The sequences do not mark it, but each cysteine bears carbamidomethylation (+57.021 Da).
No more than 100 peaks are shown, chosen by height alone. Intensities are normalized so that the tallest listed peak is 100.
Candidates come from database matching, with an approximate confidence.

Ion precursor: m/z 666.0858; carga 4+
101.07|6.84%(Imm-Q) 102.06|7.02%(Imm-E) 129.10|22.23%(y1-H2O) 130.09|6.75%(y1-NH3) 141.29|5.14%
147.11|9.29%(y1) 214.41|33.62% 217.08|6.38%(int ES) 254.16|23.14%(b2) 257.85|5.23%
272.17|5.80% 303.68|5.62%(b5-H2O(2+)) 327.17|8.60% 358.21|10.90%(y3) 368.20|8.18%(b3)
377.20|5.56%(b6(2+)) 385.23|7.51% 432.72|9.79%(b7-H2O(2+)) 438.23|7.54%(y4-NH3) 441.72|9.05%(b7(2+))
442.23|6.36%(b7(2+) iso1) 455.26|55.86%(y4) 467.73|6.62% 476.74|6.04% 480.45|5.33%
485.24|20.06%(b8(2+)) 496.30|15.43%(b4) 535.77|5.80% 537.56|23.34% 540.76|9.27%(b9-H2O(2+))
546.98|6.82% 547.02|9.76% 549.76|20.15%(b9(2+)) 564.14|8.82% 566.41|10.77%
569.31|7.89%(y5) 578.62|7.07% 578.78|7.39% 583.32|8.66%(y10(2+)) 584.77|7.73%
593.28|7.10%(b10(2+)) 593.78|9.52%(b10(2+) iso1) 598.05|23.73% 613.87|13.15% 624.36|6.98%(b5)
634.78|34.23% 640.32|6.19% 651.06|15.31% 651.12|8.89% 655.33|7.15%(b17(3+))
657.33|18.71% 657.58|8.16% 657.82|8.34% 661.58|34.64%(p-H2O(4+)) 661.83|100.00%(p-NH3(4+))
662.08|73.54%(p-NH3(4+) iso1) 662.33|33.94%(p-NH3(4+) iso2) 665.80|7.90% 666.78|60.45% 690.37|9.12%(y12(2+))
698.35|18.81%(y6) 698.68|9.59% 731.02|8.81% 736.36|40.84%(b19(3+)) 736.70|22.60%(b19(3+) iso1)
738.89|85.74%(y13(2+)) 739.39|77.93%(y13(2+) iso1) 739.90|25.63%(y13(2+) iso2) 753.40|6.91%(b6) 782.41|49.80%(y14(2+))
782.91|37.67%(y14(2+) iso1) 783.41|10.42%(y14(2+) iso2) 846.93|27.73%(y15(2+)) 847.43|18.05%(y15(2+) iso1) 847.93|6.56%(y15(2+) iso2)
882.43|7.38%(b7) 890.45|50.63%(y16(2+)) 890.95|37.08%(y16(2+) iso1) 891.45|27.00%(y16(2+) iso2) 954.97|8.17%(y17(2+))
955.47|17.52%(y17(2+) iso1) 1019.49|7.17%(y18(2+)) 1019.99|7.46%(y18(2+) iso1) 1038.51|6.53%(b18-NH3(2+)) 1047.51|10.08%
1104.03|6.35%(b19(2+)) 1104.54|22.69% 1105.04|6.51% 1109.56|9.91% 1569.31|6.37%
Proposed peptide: RPNKQEESESPVDRPLTENPPNK [99%]
Formula: C111H181N35O41 | Theoretical neutral mass: 2660.3154 Da | Intensity explained: 72% | Source protein: SRSF protein kinase 1 (Srpk1, O70551) | Location: 302-324 | Species: Mus musculus | Measured neutral mass: 2660.314 Da | Stretches of unproven order: R1-P2, V12-D13, R14-T17, P21-N22

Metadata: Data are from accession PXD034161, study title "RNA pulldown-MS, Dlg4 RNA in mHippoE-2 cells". Sample: Mus musculus. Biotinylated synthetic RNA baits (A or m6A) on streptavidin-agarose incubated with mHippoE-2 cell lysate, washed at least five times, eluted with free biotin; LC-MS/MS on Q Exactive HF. Sample conditions: strain: mHippoE-2; material: hippocampal cell line lysate; extract: RNA pulldown, streptavidin-agarose, biotin elution. The sample was digested using trypsin. Instrument = Q Exactive HF.